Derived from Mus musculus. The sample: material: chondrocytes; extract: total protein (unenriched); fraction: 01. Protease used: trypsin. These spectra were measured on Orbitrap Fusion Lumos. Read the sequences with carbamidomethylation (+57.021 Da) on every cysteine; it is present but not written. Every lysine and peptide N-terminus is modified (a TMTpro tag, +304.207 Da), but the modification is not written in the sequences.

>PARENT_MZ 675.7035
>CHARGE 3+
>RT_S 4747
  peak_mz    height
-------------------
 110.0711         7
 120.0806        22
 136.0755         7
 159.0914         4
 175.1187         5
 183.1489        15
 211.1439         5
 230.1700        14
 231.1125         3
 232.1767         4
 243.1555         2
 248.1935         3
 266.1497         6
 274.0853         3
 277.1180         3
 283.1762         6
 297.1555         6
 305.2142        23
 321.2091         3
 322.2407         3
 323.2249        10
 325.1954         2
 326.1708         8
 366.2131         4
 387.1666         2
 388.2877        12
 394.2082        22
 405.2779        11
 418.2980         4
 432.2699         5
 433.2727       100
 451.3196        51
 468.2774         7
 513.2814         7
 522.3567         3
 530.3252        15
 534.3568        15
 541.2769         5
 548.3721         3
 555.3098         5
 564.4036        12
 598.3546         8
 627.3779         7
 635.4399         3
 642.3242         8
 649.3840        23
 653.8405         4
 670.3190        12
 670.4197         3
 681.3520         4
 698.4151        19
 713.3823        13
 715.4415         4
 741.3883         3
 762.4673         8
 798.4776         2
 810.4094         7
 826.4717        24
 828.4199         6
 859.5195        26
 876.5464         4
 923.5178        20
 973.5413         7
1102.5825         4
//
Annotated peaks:
451.3196	y(1)
598.3546	y(2)
713.3823	y(3)
923.5178	y(5)
433.2727	b(1)
530.3252	b(2)
627.3779	b(3)
698.4151	b(4)
826.4717	b(5)
973.5413	b(6)
1102.5825	b(7)
534.3568	y(2)-CH4SO
649.3840	y(3)-CH4SO
762.4673	y(4)-CH4SO
859.5195	y(5)-CH4SO
405.2779	a(1)
670.4197	a(4)
798.4776	a(5)
183.1489	internal-PL-CO
211.1439	internal-PL
266.1497	internal-PPA
277.1180	internal-FE
297.1555	internal-PAQ
326.1708	internal-PLD
394.2082	internal-PPAQ
541.2769	internal-PPAQF
670.3190	internal-PPAQFE
120.0806	Imm-F
305.2142	cleaved tag
Sequence: QPPAQFEPLDM[+15.9949]K
How sure: almost certain
Close rivals: none found
Mods: oxidation on M11
Explained intensity: 73%
Cleavages seen: 10 of 11
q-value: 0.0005
From protein: DNA replication licensing factor MCM7 (Mcm7, Q61881)
Protein positions: 546-557
Taxon: Mus musculus
Order not shown by the fragments: P8-L9